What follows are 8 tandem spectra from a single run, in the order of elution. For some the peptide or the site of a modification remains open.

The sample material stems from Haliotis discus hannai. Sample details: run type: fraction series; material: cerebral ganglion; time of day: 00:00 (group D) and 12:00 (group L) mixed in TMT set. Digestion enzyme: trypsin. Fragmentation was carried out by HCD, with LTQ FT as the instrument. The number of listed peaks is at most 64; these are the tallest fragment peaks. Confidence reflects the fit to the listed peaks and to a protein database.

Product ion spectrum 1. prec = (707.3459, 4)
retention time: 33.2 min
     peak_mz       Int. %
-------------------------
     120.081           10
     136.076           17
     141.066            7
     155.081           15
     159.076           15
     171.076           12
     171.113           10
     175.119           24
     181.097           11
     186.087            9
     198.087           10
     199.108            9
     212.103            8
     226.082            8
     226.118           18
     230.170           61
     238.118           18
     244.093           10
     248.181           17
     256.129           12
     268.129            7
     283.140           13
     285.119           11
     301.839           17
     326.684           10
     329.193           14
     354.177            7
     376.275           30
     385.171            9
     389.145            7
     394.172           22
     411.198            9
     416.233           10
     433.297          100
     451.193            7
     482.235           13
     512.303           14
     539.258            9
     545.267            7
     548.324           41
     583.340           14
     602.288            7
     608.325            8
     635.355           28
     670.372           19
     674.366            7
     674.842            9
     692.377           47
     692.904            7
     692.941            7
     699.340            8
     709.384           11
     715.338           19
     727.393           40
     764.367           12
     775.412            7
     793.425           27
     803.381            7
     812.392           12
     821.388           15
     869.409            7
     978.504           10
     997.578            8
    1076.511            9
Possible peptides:
1. GPAGAQGPQGPTGLSGPTGEMGQTGSDGK[TMT6plex], probability 99%
Identified fragments: 433.297 -> y2; 230.170 -> intact tag; 692.377 -> y5; 548.324 -> y3; 376.275 -> y1; 635.355 -> y4; 793.425 -> y6; 238.118 -> internal GPT-H2O; 226.118 -> b3; 155.081 -> b2; 821.388 -> b10; 159.076 -> internal TG; 283.140 -> b4; 482.235 -> b6; 764.367 -> b9; 256.129 -> internal GPT; 181.097 -> internal PT-H2O; 171.113 -> internal GL; 978.504 -> y8; 199.108 -> internal PT; 411.198 -> internal QGPQ; 186.087 -> internal QG; 539.258 -> b7; 1076.511 -> b13; 385.171 -> internal PTGE; 775.412 -> y6-H2O; 354.177 -> b5; 674.366 -> y5-H2O; 141.066 -> internal TG-H2O; 803.381 -> b10-H2O

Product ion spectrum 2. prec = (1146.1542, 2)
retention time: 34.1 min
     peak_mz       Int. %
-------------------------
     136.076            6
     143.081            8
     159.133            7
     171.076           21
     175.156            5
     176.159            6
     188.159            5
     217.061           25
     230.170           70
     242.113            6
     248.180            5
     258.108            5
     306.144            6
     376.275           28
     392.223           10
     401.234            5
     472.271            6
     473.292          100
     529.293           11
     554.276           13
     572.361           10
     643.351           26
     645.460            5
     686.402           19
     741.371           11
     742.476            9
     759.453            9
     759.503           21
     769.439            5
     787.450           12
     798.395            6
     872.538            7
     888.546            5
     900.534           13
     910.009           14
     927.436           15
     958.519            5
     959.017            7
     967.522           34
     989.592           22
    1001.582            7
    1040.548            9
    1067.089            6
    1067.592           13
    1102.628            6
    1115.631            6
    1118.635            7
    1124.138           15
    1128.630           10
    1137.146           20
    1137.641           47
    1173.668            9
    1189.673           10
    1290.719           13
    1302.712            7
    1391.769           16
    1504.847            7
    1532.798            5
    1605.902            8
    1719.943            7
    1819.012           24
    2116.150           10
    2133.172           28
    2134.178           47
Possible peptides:
1. K[TMT6plex]DVNTLTTAETENLRK[TMT6plex], probability 95%
Identified fragments: 473.292 -> b2; 230.170 -> intact tag; 1137.641 -> precursor-NH3²⁺; 967.522 -> y15²⁺; 376.275 -> y1; 643.351 -> b10-NH3²⁺; 1819.012 -> y14; 989.592 -> y6; 759.503 -> y4; 1137.146 -> precursor-H2O²⁺; 686.402 -> b4; 1391.769 -> y10; 910.009 -> y14²⁺; 900.534 -> b6; 1290.719 -> y9; 787.450 -> b5; 572.361 -> b3; 1189.673 -> y8; 759.453 -> a5; 742.476 -> y4-NH3; 1173.668 -> b9; 1605.902 -> y12; 1504.847 -> y11; 1001.582 -> b7; 959.017 -> y15-NH3²⁺; 872.538 -> a6; 1719.943 -> y13; 1118.635 -> y7; 1302.712 -> b10; 1102.628 -> b8; 769.439 -> b5-H2O; 645.460 -> y3; 888.546 -> y5; 958.519 -> b15²⁺; 1532.798 -> b12

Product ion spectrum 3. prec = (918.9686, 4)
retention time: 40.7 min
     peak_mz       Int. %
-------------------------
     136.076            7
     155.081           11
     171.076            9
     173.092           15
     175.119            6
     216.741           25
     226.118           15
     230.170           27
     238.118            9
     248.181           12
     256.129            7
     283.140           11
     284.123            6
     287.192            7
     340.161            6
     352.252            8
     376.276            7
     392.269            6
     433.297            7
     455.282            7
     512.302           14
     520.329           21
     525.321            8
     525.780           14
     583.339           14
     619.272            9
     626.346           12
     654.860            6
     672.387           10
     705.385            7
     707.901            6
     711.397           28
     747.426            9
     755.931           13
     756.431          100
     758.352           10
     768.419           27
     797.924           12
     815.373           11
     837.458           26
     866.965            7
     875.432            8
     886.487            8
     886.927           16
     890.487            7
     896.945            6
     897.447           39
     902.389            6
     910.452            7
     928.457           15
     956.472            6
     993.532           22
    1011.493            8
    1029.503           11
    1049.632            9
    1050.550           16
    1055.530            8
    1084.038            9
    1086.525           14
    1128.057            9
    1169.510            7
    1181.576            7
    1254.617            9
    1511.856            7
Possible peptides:
1. [TMT6plex]-GPAGAQGPQGPTGLSGPTGEM[Oxidation]GQTGSDGK[TMT6plex]DGAK[TMT6plex] isolated at M+1, probability 80%
2. [TMT6plex]-GPAGAQGPQGPTGLSGP[Oxidation]TGEMGQTGSDGK[TMT6plex]DGAK[TMT6plex] isolated at M+1, probability 10%
The site of the modification is ambiguous.
Identified fragments for the first candidate: 711.397 -> b6; 230.170 -> intact tag; 768.419 -> b7; 993.532 -> b9; 1050.550 -> b10; 226.118 -> internal PAG; 512.302 -> b4; 583.339 -> b5; 283.140 -> internal QGP; 238.118 -> internal GPT-H2O; 1254.617 -> y22-NH3²⁺; 1084.038 -> y18²⁺; 1055.530 -> y17²⁺; 376.276 -> y1; 256.129 -> internal GPT; 287.192 -> b1; 455.282 -> b3; 340.161 -> internal GPQG; 956.472 -> y15²⁺

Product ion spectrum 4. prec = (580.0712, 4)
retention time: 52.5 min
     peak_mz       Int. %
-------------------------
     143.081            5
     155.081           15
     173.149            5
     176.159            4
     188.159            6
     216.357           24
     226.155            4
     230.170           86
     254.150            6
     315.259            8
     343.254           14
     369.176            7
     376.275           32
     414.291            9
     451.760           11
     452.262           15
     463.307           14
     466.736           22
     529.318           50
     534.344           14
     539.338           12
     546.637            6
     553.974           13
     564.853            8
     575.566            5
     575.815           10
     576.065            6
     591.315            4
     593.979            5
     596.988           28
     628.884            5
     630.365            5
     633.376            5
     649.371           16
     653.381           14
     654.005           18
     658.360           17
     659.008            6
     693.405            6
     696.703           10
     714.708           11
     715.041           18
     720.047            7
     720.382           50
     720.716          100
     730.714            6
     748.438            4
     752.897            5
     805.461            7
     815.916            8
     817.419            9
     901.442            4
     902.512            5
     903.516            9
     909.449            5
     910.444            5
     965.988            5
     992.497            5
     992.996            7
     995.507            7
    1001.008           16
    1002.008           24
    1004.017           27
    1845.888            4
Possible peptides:
1. [TMT6plex]-LADELK[TMT6plex]QEQENYK[TMT6plex], carrying a sodium ion in place of a proton (+21.982 Da) at an undetermined site, probability 90%
Identified fragments: 230.170 -> intact tag; 529.318 -> b3; 376.275 -> y1; 596.988 -> y10³⁺; 466.736 -> y5²⁺; 658.360 -> b4; 653.381 -> y3; 343.254 -> b1; 553.974 -> y9³⁺; 539.338 -> y2; 575.815 -> precursor-NH3⁴⁺; 414.291 -> b2; 315.259 -> a1; 564.853 -> b6²⁺; 693.405 -> b8²⁺; 576.065 -> precursor-NH3⁴⁺ iso1; 659.008 -> y12³⁺; 628.884 -> b7²⁺; 575.566 -> precursor-H2O⁴⁺; 630.365 -> a4

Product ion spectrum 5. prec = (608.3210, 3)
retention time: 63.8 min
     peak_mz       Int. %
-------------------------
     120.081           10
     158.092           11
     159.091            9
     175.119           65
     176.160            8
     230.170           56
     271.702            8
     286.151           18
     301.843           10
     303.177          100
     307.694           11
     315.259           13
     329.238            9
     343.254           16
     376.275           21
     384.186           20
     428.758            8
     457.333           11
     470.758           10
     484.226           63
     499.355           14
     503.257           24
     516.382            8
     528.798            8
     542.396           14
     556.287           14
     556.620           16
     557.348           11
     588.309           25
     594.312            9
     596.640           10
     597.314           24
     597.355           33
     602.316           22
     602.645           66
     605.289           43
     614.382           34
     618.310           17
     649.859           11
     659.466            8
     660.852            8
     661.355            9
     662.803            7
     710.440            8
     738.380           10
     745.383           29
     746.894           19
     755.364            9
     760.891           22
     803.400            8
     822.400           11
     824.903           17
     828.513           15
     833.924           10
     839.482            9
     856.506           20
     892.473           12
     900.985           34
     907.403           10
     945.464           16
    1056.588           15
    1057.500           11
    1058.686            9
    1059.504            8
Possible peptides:
1. [TMT6plex]-IRDLEAELEAEQR + a sodium ion in place of a proton (+21.982 Da) (site open), probability 90%
Identified fragments: 303.177 -> y2; 602.645 -> precursor-NH3³⁺; 175.119 -> y1; 484.226 -> y8²⁺; 230.170 -> intact tag; 605.289 -> y10²⁺; 614.382 -> b3; 597.355 -> b3-NH3; 760.891 -> b11²⁺; 602.316 -> precursor-H2O³⁺; 384.186 -> y6²⁺; 856.506 -> b5; 286.151 -> y2-NH3; 343.254 -> b1; 828.513 -> a5; 1056.588 -> b7; 499.355 -> b2; 315.259 -> a1; 307.694 -> b3²⁺; 158.092 -> y1-NH3; 649.859 -> b9²⁺; 839.482 -> b5-NH3; 428.758 -> b5²⁺; 528.798 -> b7²⁺; 710.440 -> b4-NH3; 662.803 -> y11²⁺

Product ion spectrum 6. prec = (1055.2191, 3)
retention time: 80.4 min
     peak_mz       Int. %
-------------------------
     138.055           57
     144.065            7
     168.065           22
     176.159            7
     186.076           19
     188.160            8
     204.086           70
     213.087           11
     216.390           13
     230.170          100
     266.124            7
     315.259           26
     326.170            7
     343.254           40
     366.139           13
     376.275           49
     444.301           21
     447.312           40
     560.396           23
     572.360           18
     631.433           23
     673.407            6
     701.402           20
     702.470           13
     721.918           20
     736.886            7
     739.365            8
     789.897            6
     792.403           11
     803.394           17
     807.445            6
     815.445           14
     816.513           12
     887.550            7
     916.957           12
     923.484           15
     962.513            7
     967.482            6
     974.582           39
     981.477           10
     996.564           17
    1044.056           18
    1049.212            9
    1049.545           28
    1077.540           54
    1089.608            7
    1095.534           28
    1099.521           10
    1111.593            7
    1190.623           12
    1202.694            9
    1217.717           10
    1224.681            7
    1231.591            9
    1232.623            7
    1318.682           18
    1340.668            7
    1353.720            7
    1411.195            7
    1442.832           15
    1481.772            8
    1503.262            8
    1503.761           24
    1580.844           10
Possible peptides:
1. [TMT6plex]-LTQENFDLQHQVQELDSANAALAK[TMT6plex] with a sodium ion in place of a proton (+21.982 Da); the site is not settled, probability 90%
Identified fragments: 230.170 -> intact tag; 1077.540 -> b7; 376.275 -> y1; 447.312 -> y2; 343.254 -> b1; 974.582 -> y8; 1049.545 -> precursor-NH3³⁺; 1095.534 -> b16²⁺; 315.259 -> a1; 631.433 -> y4; 560.396 -> y3; 444.301 -> b2; 701.402 -> b4; 1044.056 -> y17²⁺; 572.360 -> b3; 1318.682 -> b9; 923.484 -> y15²⁺; 815.445 -> b5; 702.470 -> y5; 816.513 -> y6; 1190.623 -> b8; 792.403 -> b11²⁺; 981.477 -> b14²⁺; 1580.844 -> y13; 1231.591 -> b19²⁺; 1049.212 -> precursor-H2O³⁺; 1202.694 -> y10; 1481.772 -> y12; 266.124 -> internal QH; 887.550 -> y7; 1353.720 -> y11; 1089.608 -> y9; 962.513 -> b6; 1411.195 -> y23²⁺; 673.407 -> a4

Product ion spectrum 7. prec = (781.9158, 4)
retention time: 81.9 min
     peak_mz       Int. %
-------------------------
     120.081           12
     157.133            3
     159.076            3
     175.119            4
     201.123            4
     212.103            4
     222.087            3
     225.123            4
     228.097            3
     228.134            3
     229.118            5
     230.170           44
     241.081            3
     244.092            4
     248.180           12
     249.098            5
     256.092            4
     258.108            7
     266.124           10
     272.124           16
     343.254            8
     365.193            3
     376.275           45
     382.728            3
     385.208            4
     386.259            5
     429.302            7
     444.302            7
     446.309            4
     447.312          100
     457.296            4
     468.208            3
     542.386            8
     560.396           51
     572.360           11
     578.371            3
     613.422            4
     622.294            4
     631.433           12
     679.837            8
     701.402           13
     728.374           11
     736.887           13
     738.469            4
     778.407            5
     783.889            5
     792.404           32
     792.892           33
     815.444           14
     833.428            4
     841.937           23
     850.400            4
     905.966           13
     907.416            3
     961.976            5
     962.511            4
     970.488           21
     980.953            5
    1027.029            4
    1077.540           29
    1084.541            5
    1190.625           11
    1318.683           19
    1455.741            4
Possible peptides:
1. [TMT6plex]-LTQENFDLQHQVQELDSAN[Ammonia-loss]AALAK[TMT6plex], probability 70%
Identified fragments: 447.312 -> y2; 560.396 -> y3; 376.275 -> y1; 230.170 -> intact tag; 792.404 -> b11²⁺; 1077.540 -> b7; 841.937 -> b12²⁺; 970.488 -> b14²⁺; 1318.683 -> b9; 815.444 -> b5; 701.402 -> b4; 905.966 -> b13²⁺; 631.433 -> y4; 120.081 -> imm F; 728.374 -> b10²⁺; 1190.625 -> b8; 572.360 -> b3; 266.124 -> internal QH; 343.254 -> b1; 542.386 -> y3-H2O; 444.302 -> b2; 258.108 -> internal QE; 429.302 -> y2-H2O; 1084.541 -> b16²⁺; 229.118 -> internal DL; 783.889 -> b11-NH3²⁺; 961.976 -> b14-NH3²⁺; 833.428 -> b12-NH3²⁺; 201.123 -> internal DL-CO; 244.092 -> internal EN; 962.511 -> b6; 1455.741 -> b10; 613.422 -> y4-H2O; 256.092 -> internal SAN[Ammonia-loss]; 1027.029 -> b15²⁺; 365.193 -> internal HQV; 159.076 -> internal SA; 228.134 -> internal QV

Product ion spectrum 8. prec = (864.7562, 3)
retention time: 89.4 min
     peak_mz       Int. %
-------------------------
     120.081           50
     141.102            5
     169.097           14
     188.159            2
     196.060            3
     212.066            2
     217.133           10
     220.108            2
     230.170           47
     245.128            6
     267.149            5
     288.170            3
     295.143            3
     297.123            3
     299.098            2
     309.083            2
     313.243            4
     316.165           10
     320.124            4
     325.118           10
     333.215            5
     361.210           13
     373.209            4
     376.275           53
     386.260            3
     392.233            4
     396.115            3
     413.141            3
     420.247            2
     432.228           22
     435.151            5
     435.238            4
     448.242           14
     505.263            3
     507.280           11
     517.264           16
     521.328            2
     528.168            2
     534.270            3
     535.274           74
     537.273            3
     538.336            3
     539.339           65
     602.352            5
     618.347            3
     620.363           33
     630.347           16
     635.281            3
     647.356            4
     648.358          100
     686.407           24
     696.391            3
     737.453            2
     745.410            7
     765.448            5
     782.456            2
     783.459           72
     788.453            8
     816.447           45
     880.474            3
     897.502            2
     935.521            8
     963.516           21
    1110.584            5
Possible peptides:
1. [TMT6plex]-MSSIPAFFGDDSN[Ammonia-loss]NNPFYK[TMT6plex], probability 35%
2. [TMT6plex]-MSSIPAFFGDDSNN[Ammonia-loss]NPFYK[TMT6plex], probability 35%
The site of the modification is ambiguous.
Identified fragments for the first candidate: 648.358 -> b4; 535.274 -> b3; 783.459 -> y4; 539.339 -> y2; 376.275 -> y1; 120.081 -> imm F; 230.170 -> intact tag; 816.447 -> b6; 620.363 -> a4; 686.407 -> y3; 963.516 -> b7; 630.347 -> b4-H2O; 517.264 -> b3-H2O; 448.242 -> b2; 169.097 -> internal PA; 361.210 -> b1; 507.280 -> a3; 217.133 -> internal PF-CO; 316.165 -> internal PAF; 935.521 -> a7; 788.453 -> a6; 745.410 -> b5; 245.128 -> internal PF; 267.149 -> internal FF-CO; 435.151 -> internal FGDD; 141.102 -> internal PA-CO; 1110.584 -> b8; 765.448 -> y4-H2O; 333.215 -> a1; 320.124 -> internal FGD; 392.233 -> y4²⁺; 635.281 -> internal PAFFGD; 413.141 -> internal SN[Ammonia-loss]NN; 880.474 -> y5-NH3; 295.143 -> internal FF; 212.066 -> internal N[Ammonia-loss]N; 897.502 -> y5; 299.098 -> internal SN[Ammonia-loss]N; 420.247 -> a2; 521.328 -> y2-H2O